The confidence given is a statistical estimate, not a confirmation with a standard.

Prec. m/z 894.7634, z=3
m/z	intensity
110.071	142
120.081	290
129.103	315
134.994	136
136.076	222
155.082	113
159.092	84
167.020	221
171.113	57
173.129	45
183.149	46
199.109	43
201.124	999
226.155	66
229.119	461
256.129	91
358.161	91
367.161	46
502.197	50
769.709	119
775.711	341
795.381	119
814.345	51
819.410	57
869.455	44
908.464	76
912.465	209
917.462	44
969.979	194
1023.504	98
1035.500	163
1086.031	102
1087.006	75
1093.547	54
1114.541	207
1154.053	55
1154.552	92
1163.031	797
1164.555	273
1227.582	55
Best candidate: DLEPGTMDSVRSGPFGQIFRPDNF
P(correct): 45%
Runners-up: DLEPGTMDSVRSGPFGQLFRPDNF [45%]
These differ only by I and L, which have the same mass.
Precursor neutral mass: 2681.268 Da
Peak annotations (top candidate): imm(F) = 120.081, internal PG = 155.082, a(2) = 201.124, b(2) = 229.119, internal PGT = 256.129, b(3) = 358.161, internal PGTMD = 502.197, y(21)^3+ = 775.711, y(6) = 795.381, y(14)^2+ = 819.410, y(7) = 908.464, y(16)^2+ = 912.465, y(17)^2+ = 969.979, y(18)^2+ = 1035.500, y(19)^2+ = 1086.031, y(9) = 1093.547, y(20)^2+ = 1114.541, y(21)-H2O^2+ = 1154.053, y(21)-NH3^2+ = 1154.552, y(22)^2+ = 1227.582

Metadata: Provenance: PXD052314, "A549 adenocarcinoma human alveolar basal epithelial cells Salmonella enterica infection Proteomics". The study's record names Escherichia coli and Homo sapiens. Experimental condition: strain: A549; material: cells. The spectra come from peptides that were not subjected to protease digestion. Setup: Orbitrap Exploris 480, HCD.